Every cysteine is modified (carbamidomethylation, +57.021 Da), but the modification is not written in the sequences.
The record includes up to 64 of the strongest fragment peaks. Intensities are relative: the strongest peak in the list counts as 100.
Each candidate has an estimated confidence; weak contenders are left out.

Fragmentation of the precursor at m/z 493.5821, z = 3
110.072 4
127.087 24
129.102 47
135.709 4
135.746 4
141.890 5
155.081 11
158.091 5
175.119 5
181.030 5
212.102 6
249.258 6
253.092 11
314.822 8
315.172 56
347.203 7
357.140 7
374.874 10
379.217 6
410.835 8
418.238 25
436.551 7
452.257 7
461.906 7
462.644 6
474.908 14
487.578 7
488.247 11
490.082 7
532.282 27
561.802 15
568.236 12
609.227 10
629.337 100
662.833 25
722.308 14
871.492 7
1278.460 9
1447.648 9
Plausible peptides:
* GPSDHDLKPNAATR: 99%
Modified residues: none | Formula: C61H99N21O22 | Calculated monoisotopic mass: 1477.7274 Da | Precursor mass error: -1.9 ppm | Share of listed intensity explained: 66% | Cleavages seen: 9 of 13 | Organism: Homo sapiens | Observed mass: 1477.724 Da
Explained peaks:
imm. H	110.07
a2	127.09
b2	155.08
y1-NH3	158.09
y1	175.12
int(PN)	212.10
int(DH)	253.09
y6++	315.17
y3	347.20
b4	357.14
y7++	379.22
y4	418.24
prec-H2O+++	487.58
y5	532.28
y10++	561.80
b6	609.23
y6	629.34
y12++	662.83
b7	722.31

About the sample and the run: The sample was obtained from Homo sapiens. Fragmentation technique: HCD.